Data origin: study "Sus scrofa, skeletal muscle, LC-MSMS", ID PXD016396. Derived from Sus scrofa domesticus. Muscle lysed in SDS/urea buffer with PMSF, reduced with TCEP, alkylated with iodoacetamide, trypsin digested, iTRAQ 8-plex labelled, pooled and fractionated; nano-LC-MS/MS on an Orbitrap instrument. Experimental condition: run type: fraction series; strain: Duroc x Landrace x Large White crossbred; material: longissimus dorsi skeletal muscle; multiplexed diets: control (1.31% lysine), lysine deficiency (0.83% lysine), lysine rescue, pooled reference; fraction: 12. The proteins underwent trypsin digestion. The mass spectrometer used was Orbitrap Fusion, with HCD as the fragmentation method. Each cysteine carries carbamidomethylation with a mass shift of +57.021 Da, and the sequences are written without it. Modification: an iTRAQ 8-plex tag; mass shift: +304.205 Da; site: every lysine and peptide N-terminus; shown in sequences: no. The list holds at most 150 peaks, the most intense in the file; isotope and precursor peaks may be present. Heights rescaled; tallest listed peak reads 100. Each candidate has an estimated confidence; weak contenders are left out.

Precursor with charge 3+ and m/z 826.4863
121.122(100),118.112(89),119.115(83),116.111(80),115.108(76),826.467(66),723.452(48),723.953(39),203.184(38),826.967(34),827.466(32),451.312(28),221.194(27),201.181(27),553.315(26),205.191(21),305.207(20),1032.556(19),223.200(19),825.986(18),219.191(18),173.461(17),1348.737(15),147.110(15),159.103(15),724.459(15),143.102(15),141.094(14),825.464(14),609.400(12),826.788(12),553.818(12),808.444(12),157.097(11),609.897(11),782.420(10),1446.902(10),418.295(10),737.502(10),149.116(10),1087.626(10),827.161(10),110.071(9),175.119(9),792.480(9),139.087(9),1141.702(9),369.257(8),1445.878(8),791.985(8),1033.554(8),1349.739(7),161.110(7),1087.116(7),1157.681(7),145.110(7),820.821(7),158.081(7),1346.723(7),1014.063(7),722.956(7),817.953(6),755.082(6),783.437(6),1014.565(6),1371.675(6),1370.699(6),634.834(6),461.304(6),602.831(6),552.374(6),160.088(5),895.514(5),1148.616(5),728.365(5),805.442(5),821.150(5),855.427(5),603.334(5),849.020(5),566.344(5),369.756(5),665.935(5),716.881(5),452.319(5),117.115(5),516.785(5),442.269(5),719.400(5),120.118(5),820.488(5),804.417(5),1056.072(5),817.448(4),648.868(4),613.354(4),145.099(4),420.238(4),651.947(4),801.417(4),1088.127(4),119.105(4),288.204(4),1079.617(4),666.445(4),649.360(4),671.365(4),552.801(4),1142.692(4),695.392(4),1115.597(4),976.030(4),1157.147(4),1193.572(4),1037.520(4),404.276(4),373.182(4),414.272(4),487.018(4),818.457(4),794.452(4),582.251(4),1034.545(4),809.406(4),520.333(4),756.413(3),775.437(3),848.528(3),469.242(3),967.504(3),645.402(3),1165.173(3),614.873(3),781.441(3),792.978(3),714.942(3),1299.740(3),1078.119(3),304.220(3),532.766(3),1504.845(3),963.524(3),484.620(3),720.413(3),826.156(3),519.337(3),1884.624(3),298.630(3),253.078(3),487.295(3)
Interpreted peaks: tag reporter at 121.122, tag reporter at 118.112, tag reporter at 119.115, tag reporter at 116.111, tag reporter at 115.108, b7(2+) at 723.452, b7(2+) M+1 at 723.953, y1 at 451.312, y6 at 1032.556, b7(2+) M+2 at 724.459, b5(2+) at 609.400, b5(2+) M+1 at 609.897, y4 at 782.420, imm H at 110.071, b8(2+) M+1 at 792.480, b7 at 1445.878, b8(2+) at 791.985, y6 M+1 at 1033.554, prec-H2O(3+) M+1 at 820.821, b12(2+) at 1014.063, b12(2+) M+1 at 1014.565, b1 at 461.304, b4(2+) at 552.374, y5 at 895.514, prec-H2O(3+) M+2 at 821.150, y2 at 566.344, b6(2+) at 665.935, y1 M+1 at 452.319, tag reporter at 117.115, y6(2+) at 516.785, tag reporter at 120.118, prec-H2O(3+) at 820.488, tag reporter at 119.105, y3 at 695.392, b9(2+) at 848.528, b8(2+) M+2 at 792.978, b7-NH3(2+) at 714.942
Rank 1: RKPLNIDHLSEDK
Reliability: 99%
Modifications: only the fixed ones
Calculated mass: 2476.4530 Da
Backbone bonds with an ion: 10 of 12
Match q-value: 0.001
Protein match: Troponin T, fast skeletal muscle (TNNT3, Q75NG9)
Residues: 196-208
Neutral mass: 2476.437 Da